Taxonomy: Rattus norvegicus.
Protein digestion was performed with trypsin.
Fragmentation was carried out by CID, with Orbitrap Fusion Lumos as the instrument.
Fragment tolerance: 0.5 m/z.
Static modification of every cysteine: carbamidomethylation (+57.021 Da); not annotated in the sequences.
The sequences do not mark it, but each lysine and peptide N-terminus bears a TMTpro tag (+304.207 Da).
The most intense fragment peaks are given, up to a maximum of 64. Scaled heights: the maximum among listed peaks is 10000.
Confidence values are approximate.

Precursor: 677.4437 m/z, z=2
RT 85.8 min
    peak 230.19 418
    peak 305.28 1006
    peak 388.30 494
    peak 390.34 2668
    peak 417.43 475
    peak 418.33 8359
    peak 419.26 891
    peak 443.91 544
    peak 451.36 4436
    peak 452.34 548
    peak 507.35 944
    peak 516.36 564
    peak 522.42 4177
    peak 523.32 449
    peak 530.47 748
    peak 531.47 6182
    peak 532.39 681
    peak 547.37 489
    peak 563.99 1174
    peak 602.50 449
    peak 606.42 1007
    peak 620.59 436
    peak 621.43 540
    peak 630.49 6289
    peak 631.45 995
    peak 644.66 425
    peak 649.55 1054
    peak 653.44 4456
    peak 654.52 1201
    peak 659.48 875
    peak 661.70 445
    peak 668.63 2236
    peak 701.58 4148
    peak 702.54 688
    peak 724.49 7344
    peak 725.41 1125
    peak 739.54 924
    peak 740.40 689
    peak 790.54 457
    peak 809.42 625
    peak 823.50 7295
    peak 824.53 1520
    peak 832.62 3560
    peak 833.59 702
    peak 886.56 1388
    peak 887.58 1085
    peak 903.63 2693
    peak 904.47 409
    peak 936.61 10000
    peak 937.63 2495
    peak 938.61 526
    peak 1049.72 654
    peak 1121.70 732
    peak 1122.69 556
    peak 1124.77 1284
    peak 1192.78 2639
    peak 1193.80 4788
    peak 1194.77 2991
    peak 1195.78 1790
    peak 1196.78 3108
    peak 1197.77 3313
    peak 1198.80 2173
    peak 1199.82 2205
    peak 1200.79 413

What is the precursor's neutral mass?
Using (m/z − 1.00728) × 2, the mass is 1352.873 Da.

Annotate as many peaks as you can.
390.34 = a1, 418.33 = b1, 419.26 = b1+i, 451.36 = y1, 452.34 = y1+i, 522.42 = y2, 523.32 = y2+i, 531.47 = b2, 532.39 = b2+i, 602.50 = a3, 630.49 = b3, 631.45 = b3+i, 653.44 = y3, 654.52 = y3+i, 668.63 = precursor-H2O²⁺, 701.58 = b4, 702.54 = b4+i, 724.49 = y4, 725.41 = y4+i, 823.50 = y5, 824.53 = y5+i, 832.62 = b5, 833.59 = b5+i, 903.63 = b6, 904.47 = b6+i, 936.61 = y6, 937.63 = y6+i

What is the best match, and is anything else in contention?
IIVAMAK
Match confidence: 99%

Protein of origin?
Enoyl-CoA hydratase, mitochondrial (Echs1, P14604), residues 235 to 241.

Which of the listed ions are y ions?
y1, y2, y3, y4, y5 and y6.

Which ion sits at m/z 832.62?
Identity of m/z 832.62: b5 - the first 5 residues (IIVAM), charge 1+.